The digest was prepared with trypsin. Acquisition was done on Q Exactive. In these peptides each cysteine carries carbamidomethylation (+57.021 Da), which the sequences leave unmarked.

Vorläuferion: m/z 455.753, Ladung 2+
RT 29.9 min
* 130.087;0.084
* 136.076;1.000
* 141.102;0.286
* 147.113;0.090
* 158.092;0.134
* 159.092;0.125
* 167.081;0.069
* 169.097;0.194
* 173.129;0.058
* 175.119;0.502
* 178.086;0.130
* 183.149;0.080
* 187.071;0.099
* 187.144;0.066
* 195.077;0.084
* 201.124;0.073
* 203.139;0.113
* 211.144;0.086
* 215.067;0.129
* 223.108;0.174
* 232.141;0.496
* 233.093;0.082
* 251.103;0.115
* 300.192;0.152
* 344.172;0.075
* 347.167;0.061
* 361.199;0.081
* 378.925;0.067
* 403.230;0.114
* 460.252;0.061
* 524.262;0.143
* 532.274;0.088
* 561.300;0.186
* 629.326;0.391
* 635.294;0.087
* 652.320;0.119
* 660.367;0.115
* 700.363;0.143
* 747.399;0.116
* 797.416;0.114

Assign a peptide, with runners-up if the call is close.
* IPAPELDR, 0.99

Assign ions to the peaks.
175.119 (y1), 403.230 (y3), 532.274 (y4), 629.326 (y5), 700.363 (y6), 797.416 (y7), 211.144 (b2), 158.092 (y1-NH3), 183.149 (a2)
Probably co-isolated: YSVTLDGR, 2+, precursor 455.74. Ions: 232.141 (y2), 251.103 (b2), 347.167 (y3), 460.252 (y4), 561.300 (y5), 660.367 (y6), 747.399 (y7)